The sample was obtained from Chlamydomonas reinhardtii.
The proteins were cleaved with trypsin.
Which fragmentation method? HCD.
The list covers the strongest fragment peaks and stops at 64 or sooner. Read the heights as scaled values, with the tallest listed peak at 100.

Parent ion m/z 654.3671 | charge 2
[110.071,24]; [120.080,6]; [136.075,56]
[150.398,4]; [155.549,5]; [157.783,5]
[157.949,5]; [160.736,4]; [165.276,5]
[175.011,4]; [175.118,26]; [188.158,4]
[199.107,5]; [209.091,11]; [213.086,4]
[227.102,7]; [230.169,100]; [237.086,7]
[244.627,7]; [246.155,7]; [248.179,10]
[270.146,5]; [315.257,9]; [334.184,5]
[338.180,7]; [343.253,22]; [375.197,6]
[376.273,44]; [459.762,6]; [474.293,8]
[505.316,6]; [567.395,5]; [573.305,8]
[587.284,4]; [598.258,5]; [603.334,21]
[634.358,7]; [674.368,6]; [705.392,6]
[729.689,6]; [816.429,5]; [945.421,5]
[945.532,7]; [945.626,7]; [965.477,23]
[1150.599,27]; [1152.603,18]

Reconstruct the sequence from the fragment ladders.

Converting the precursor at m/z 654.3671 (2+) to neutral mass gives 1306.720 Da.

With water plus a proton (19.018) as the starting point, the y ladder from the C-terminus reads:
y1 376.273: +357.255 = K(+229.16)
y2 505.316: +129.043 = E
y3 634.358: +129.042 = E
y4 705.392: +71.034 = A
y6 965.477: +260.085 = possibly E + M
Gap between the last y ion and the whole peptide (MH+): 342.25 = L/I with the terminal +229.16

b ions: N-terminus first, starting mass one proton (1.007):
b1 343.253: +342.246 = L/I with the terminal +229.16
b2 474.293: +131.040 = M
b3 603.334: +129.041 = E
b4 674.368: +71.034 = A
From the last b ion to the whole peptide (MH+, less water): 615.35 = a stretch that the mass alone does not identify

Calculated mass 1306.721 Da; matched peptide (+229.16)-IMEAEEK(+229.16). The ladders do not distinguish L from I.

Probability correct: 0.99
Peaks accounted for: tag ion at 230.169, a1 at 315.257, b1 at 343.253, y1 at 376.273, b2 at 474.293, y2 at 505.316, b3 at 603.334, y3 at 634.358, b4 at 674.368, y4 at 705.392, y5-H2O at 816.429, y6 at 965.477